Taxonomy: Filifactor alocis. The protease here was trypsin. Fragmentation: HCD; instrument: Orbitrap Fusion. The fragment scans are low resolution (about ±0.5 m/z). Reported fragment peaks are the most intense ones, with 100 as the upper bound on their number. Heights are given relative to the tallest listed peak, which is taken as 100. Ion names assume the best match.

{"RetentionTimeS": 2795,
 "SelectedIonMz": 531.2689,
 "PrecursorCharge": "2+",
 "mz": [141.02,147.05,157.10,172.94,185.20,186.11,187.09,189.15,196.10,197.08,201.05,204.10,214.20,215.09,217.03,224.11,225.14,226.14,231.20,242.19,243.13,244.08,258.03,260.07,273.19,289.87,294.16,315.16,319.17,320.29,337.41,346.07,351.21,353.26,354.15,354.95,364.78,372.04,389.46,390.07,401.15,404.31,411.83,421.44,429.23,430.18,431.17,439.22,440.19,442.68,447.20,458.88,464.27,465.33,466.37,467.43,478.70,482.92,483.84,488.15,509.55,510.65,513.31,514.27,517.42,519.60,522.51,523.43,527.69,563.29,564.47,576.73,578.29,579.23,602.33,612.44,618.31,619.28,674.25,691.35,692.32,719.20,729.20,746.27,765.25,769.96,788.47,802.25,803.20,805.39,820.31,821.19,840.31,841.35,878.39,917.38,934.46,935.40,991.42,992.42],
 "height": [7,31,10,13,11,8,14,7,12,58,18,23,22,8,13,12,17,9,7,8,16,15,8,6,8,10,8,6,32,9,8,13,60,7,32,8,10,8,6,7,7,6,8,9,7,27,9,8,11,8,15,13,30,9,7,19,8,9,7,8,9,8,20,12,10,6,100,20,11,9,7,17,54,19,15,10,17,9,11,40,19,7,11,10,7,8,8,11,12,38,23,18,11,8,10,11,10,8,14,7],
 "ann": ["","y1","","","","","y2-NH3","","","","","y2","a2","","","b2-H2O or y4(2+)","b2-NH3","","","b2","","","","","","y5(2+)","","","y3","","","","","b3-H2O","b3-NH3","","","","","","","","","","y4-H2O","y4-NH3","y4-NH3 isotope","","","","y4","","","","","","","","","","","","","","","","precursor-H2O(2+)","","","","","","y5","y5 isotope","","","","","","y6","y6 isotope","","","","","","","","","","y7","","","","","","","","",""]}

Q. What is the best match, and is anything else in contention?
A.
* QLEIMQDGK - 0.99

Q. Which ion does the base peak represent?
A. The ion precursor-H2O(2+) accounts for m/z 522.51: the whole peptide after loss of water.

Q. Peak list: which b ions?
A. b2.

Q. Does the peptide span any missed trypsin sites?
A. Zero missed sites.

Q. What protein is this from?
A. fructose-bisphosphate aldolase (HMPREF0389_00042, D6GR38), residues 5 to 13.